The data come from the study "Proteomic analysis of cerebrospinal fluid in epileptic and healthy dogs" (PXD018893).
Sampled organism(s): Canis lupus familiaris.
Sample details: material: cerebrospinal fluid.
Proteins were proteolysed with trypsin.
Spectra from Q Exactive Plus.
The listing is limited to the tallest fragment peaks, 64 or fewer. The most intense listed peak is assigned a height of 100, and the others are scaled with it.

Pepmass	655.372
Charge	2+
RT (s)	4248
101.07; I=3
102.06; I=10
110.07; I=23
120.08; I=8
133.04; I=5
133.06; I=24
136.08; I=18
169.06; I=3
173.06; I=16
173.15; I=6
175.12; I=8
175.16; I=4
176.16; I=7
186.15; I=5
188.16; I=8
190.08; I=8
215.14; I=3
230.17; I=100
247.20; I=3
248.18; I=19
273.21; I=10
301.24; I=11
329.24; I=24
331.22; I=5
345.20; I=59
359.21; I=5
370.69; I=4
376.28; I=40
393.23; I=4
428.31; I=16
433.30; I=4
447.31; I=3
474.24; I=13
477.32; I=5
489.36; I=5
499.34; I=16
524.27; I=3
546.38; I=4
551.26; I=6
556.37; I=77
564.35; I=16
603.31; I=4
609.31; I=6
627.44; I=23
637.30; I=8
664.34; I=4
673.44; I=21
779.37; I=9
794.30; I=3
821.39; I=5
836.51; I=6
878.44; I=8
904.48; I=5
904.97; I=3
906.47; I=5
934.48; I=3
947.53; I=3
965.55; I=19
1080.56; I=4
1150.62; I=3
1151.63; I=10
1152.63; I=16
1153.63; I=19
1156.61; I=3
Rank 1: (tmt)-N(deam)EYPSIK(tmt)
ID confidence: very strong
Close rivals: none close
Modified residues: a TMT 6/10/11-plex tag on the N-terminus, deamidation on N1 and a TMT 6/10/11-plex tag on K7 | Share of listed intensity explained: 40% | Bond coverage: 5 of 6 | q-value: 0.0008 | Precursor neutral mass: 1308.729 Da | Stretches of unproven order: P4-S5
Marked peaks: Imm-E (102.06); Imm-Y (136.08); cleaved tag (230.17); b1 (345.20); y1 (376.28); b2 (474.24); y2 (489.36); a3 (609.31); b3 (637.30); y4 (673.44); b5 (821.39); y5 (836.51); a6 (906.47); b6 (934.48); y6 (965.55)